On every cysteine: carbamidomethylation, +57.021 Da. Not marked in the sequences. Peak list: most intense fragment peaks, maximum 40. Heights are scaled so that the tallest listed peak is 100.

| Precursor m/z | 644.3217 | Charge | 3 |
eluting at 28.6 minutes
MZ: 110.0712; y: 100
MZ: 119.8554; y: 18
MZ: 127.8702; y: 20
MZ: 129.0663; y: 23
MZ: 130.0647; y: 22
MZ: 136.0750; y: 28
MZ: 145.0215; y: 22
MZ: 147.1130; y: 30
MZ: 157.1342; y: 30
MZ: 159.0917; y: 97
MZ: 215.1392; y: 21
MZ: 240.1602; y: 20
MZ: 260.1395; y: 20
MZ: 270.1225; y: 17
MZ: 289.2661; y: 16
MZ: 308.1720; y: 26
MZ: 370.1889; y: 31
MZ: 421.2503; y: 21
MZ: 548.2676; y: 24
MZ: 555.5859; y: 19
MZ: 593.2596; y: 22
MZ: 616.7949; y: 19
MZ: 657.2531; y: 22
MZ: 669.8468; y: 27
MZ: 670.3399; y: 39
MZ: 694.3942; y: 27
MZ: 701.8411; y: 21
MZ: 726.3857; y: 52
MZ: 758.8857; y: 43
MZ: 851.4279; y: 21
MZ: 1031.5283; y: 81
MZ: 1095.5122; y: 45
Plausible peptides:
  AGTWLAVHPNKVSM(+15.99)M(+15.99)EK 90%
Theoretical neutral mass: 1929.9441 Da
Share of listed intensity explained: 47%
Bond coverage: 7 of 16
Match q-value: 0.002
Species: Homo sapiens
Order taken from the database: A1-G2, W4-L5, A6-V7, P9-V12, S13-E16
Labelled peaks:
MZ: 110.0712; y: 100; assignment: Imm-H
MZ: 119.8554; y: 18; assignment: unknown
MZ: 127.8702; y: 20; assignment: unknown
MZ: 129.0663; y: 23; assignment: b(2)
MZ: 130.0647; y: 22; assignment: unknown
MZ: 136.0750; y: 28; assignment: unknown
MZ: 145.0215; y: 22; assignment: unknown
MZ: 147.1130; y: 30; assignment: y(1)
MZ: 157.1342; y: 30; assignment: unknown
MZ: 159.0917; y: 97; assignment: Imm-W
MZ: 215.1392; y: 21; assignment: unknown
MZ: 240.1602; y: 20; assignment: unknown
MZ: 260.1395; y: 20; assignment: unknown
MZ: 270.1225; y: 17; assignment: unknown
MZ: 289.2661; y: 16; assignment: unknown
MZ: 308.1720; y: 26; assignment: internal-AVH
MZ: 370.1889; y: 31; assignment: unknown
MZ: 421.2503; y: 21; assignment: unknown
MZ: 548.2676; y: 24; assignment: y(9)(2+)
MZ: 555.5859; y: 19; assignment: unknown
MZ: 593.2596; y: 22; assignment: y(5)-CH4SO
MZ: 616.7949; y: 19; assignment: y(10)(2+)
MZ: 657.2531; y: 22; assignment: y(5)
MZ: 669.8468; y: 27; assignment: y(12)-CH4SO(2+)
MZ: 670.3399; y: 39; assignment: unknown
MZ: 694.3942; y: 27; assignment: unknown
MZ: 701.8411; y: 21; assignment: y(12)(2+)
MZ: 726.3857; y: 52; assignment: unknown
MZ: 758.8857; y: 43; assignment: unknown
MZ: 851.4279; y: 21; assignment: y(14)(2+)
MZ: 1031.5283; y: 81; assignment: unknown
MZ: 1095.5122; y: 45; assignment: y(9)

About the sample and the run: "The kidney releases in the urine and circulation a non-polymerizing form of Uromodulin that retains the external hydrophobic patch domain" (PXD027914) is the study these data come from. The sample was taken from Homo sapiens. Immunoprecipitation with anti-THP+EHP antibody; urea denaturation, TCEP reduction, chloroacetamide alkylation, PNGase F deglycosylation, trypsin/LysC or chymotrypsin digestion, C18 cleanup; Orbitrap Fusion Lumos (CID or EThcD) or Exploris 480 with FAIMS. The protein sample was treated with trypsin for digestion. The method of fragmentation was HCD.